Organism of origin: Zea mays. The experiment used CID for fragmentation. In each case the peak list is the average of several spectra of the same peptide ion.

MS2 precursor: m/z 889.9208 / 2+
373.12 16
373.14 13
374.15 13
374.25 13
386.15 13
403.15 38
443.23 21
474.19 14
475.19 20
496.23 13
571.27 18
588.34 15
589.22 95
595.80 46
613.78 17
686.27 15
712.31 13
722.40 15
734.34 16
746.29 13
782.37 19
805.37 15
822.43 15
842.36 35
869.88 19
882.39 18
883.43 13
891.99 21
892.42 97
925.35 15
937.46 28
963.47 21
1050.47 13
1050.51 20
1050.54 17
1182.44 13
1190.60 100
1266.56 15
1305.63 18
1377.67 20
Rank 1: SEWADPGVDAYSAAALR
Estimated confidence: very likely, 90%
Monoisotopic mass: 1777.8271 Da; Intensity explained: 43%; Bond coverage: 7 of 16; Stretches of unproven order: S1-W3, G7-V8, A10-Y11, S12-R17
Fragment matches:
373.12 16 ?
373.14 13 ?
374.15 13 ?
374.25 13 ?
386.15 13 ?
403.15 38 b3+
443.23 21 ?
474.19 14 b4+
475.19 20 ?
496.23 13 ?
571.27 18 ?
588.34 15 y6+
589.22 95 b5+
595.80 46 y12++
613.78 17 ?
686.27 15 b6+
712.31 13 ?
722.40 15 ?
734.34 16 ?
746.29 13 ?
782.37 19 ?
805.37 15 ?
822.43 15 y8+
842.36 35 b8+
869.88 19 ?
882.39 18 ?
883.43 13 ?
891.99 21 ?
892.42 97 ?
925.35 15 ?
937.46 28 y9+
963.47 21 ?
1050.47 13 ?
1050.51 20 ?
1050.54 17 ?
1182.44 13 ?
1190.60 100 y12+
1266.56 15 ?
1305.63 18 y13+
1377.67 20 ?